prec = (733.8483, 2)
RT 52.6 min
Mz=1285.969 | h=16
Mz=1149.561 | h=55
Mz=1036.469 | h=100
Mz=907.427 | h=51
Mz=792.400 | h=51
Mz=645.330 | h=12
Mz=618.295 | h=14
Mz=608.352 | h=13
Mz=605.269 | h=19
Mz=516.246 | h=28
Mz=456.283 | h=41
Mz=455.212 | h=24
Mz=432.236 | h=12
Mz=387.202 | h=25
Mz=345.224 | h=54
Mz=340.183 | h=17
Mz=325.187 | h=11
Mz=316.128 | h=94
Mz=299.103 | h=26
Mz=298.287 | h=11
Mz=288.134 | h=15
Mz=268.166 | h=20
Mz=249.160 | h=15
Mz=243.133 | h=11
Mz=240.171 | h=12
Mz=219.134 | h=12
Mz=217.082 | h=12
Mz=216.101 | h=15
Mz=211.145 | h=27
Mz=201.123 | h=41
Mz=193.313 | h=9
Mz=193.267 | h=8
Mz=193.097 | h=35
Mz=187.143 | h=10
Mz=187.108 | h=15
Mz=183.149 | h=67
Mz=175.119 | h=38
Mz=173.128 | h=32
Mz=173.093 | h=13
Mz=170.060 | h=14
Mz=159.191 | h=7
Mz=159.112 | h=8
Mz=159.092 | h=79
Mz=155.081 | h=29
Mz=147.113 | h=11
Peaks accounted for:
175.119  y1 +R
345.224  y3 +AV
645.330  y6 +NAD
792.400  y7 +F
907.427  y8 +D
1036.469  y9 +E
1149.561  y10 +L
193.097  a2
455.212  internal PLED
Likeliest peptide: GYPLEDFNADAVR (confidence 99%)
Chemical formula: C65H95N17O22
Backbone bonds with an ion: 7 of 12
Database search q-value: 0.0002
From protein: ATP synthase subunit delta, mitochondrial (MMYC01_207067, A0A175VXY0)
Residues: 116-128
Precursor neutral mass: 1465.682 Da
Termini: one end was not made by the enzyme
Order not shown by the fragments: G1-P3, N8-D10, A11-V12

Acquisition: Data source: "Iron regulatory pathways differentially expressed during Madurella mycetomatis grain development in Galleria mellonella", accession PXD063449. The sample was obtained from Madurella mycetomatis. Digestion was done with trypsin. MS2 spectra: HCD, acquired on Q Exactive.